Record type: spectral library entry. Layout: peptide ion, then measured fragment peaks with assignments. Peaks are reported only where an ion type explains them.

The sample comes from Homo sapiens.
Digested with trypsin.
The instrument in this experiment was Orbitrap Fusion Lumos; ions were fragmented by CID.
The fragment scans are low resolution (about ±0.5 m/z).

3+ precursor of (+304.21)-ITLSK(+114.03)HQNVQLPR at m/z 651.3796
272.07 ... 51 "y2"; 385.13 ... 30 "y3"; 418.20 ... 16 "b1";
496.13 ... 76 "y8^2+"; 513.20 ... 48 "y4"; 549.73 ... 65 "b6^2+";
612.27 ... 31 "y5"; 613.67 ... 82 "b7^2+"; 632.27 ... 38 "b3";
645.53 ... 100 "precursor-H2O^3+"; 670.80 ... 29 "b8^2+"; 720.20 ... 64 "b9^2+";
726.27 ... 86 "y6"; 727.20 ... 15 "y6 isotope"; 775.27 ... 15 "b10-H2O^2+";
784.33 ... 72 "b10^2+"; 840.73 ... 54 "b11^2+"; 854.33 ... 84 "y7";
855.27 ... 28 "y7 isotope"; 943.40 ... 25 "b5-H2O"; 961.47 ... 33 "b5";
962.33 ... 17 "b5 isotope"; 991.27 ... 40 "y8"
Estimated probability: 90%

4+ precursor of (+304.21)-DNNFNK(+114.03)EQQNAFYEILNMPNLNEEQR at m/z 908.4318
500.13 ... 39 "y8^2+"; 561.07 ... 10 "y4"; 576.13 ... 33 "b6^2+";
640.73 ... 9 "b7^2+"; 675.07 ... 12 "y5"; 934.87 ... 15 "b12^2+";
999.27 ... 100 "y8"; 1016.67 ... 10 "b13^2+"; 1112.33 ... 10 "y9-H2O or y18^2+";
1130.33 ... 20 "y9"; 1131.20 ... 9 "y9 isotope"; 1151.47 ... 10 "b6";
1244.40 ... 22 "y10"; 1245.27 ... 13 "y10 isotope"; 1316.93 ... 37 "b18^2+"
Estimated probability: 90%